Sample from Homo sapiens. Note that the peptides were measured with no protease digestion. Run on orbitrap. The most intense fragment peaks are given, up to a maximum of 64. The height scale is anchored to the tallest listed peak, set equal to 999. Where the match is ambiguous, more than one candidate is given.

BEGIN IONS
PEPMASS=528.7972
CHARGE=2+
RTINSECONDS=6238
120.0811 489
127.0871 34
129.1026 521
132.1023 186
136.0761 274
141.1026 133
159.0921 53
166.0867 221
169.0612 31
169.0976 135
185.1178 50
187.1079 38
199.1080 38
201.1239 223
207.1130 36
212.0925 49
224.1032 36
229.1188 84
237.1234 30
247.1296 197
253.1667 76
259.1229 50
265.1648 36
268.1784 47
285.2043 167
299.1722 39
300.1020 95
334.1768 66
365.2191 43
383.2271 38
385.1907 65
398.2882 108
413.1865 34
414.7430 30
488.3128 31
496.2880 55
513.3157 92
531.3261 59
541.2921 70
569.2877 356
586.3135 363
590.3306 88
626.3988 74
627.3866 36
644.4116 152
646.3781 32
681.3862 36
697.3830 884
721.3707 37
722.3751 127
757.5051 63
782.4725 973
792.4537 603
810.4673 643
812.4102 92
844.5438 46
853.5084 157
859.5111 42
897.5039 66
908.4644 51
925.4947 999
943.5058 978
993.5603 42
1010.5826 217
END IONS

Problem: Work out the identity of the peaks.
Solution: y1 (132.10); b2 (169.06); y2-H2O (229.12); y2 (247.13); int. RK (285.20); b3 (300.10); a4 (385.19); int. LRK (398.29); b4 (413.19); y4 (488.31); int. RKLD (513.32); a5 (541.29); b5 (569.29); y5-H2O (626.40); y5-NH3 (627.39); y5 (644.41); b6 (697.38); a7 (782.47); b7-H2O (792.45); b7 (810.47); a8 (897.50); b8-NH3 (908.46); b8 (925.49)

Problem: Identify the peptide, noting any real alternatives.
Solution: (-17.03)-QGMLRKLDI
Match probability: 0.99
Other candidates: nothing close

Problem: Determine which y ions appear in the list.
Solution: y1, y2, y4 and y5.